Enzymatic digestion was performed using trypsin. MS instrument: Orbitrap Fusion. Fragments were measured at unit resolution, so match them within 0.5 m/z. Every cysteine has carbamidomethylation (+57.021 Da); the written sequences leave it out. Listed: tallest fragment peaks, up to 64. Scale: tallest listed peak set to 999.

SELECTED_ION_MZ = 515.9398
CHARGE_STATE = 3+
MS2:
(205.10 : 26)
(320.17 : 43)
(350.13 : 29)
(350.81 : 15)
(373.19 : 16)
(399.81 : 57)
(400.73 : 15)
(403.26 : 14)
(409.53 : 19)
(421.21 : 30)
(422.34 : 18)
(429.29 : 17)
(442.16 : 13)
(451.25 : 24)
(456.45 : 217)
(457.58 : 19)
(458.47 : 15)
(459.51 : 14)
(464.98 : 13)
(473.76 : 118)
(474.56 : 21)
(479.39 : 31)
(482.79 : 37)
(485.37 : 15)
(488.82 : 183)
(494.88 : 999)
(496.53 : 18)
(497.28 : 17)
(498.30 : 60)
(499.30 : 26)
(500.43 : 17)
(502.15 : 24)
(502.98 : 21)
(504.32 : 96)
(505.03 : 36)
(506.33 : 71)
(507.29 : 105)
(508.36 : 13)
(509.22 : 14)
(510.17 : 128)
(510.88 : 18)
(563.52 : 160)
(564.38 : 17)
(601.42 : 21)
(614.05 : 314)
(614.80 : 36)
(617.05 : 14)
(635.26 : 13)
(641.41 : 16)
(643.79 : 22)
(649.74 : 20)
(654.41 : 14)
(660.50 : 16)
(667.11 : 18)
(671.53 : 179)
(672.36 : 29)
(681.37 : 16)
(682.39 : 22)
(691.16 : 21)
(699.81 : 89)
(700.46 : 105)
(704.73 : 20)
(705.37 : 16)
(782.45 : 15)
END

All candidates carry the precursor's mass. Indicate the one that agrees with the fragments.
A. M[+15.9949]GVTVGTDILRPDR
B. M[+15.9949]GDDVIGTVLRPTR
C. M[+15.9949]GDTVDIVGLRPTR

C: M[+15.9949]GDTVDIVGLRPTR.

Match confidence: 0.99
Peak assignments:
  614.05 y11^2
  456.45 y8^2
  671.53 y12^2
  563.52 y10^2
  510.17 prec-H2O^3
  699.81 y13^2
  399.81 y7^2
  320.17 b3
  421.21 b4
  205.10 b2